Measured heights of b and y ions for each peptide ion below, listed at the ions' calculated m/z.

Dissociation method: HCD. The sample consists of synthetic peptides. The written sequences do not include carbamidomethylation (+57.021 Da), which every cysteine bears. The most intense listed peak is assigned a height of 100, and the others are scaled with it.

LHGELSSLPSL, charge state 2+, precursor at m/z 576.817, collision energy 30
110.071 1 H immonium
132.102 3 y1
219.134 9 y2
251.150 4 b2
316.187 100 y3
429.271 2 y4
437.214 5 b4
550.298 6 b5
637.330 5 b6
724.362 14 b7
837.446 48 b8
1021.531 2 b10

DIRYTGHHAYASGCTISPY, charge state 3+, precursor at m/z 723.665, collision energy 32
182.081 9 y1
229.118 2 b2
279.134 100 y2
366.166 18 y3
385.219 2 b3
490.738 8 b8++
526.257 15 b9++
607.789 13 b10++
643.307 14 b11++
686.823 5 b12++
706.352 8 b6
715.334 9 b13++
795.349 10 b14++
843.411 11 b7
845.873 8 b15++
902.415 3 b16++
945.931 4 b17++
980.470 7 b8
1051.507 5 b9
1214.570 2 b10

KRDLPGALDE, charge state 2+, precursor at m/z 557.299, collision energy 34
148.060 38 y1
263.087 93 y2
285.203 4 b2
305.687 3 b5++
334.198 7 b6++
369.716 100 b7++
376.171 9 y3
400.230 19 b3
426.259 40 b8++
483.772 72 b9++
513.314 30 b4
601.283 12 y6
610.367 5 b5
667.389 15 b6
714.367 2 y7
738.426 68 b7
851.510 27 b8
966.537 13 b9
985.495 1 y9

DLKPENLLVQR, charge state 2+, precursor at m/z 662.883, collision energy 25
175.119 3 y1
229.118 4 b2
303.178 3 y2
357.213 11 b3
402.246 4 y3
454.266 1 b4
484.780 15 y8++
515.330 4 y4
548.827 58 y9++
583.309 2 b5
605.369 44 y10++
628.414 2 y5
742.457 3 y6
871.500 2 y7
968.552 100 y8
1096.647 2 y9